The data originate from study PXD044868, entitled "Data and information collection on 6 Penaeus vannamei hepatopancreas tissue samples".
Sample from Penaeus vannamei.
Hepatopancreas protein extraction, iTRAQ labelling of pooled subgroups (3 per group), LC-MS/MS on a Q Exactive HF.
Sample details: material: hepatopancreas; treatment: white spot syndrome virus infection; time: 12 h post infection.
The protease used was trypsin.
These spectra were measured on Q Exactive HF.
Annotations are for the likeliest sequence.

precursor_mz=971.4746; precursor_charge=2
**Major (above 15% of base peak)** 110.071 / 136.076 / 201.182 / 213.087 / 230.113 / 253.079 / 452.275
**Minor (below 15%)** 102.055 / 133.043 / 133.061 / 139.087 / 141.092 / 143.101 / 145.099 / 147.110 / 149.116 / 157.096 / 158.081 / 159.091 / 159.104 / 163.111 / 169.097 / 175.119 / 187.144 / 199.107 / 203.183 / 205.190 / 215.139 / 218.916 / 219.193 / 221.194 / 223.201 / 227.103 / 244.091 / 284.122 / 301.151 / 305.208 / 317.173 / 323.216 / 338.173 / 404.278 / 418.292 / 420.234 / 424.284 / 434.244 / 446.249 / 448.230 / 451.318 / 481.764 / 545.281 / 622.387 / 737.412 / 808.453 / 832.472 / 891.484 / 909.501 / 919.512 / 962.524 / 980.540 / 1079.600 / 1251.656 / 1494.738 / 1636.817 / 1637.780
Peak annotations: 102.055 immonium E | 133.061 y1 | 213.087 y2-NH3 | 230.113 y2 | 244.091 int(EGG) | 284.122 y3-NH3 | 301.151 y3 | 424.284 a1 | 452.275 b1 | 622.387 b3 | 737.412 b4 | 808.453 b5 | 891.484 b6-H2O | 909.501 b6 | 962.524 b7-H2O | 980.540 b7 | 1079.600 b8 | 1251.656 b10 | 1494.738 b13
Assignment: [iTRAQ8plex]-FGLDATAVGDEGGFAPN
Conf.: 0.99
Formula: C79[13C]7H128N21[15N]O29
Calculated monoisotopic mass: 1940.9423 Da
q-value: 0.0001
Cleavage: one end was not made by the enzyme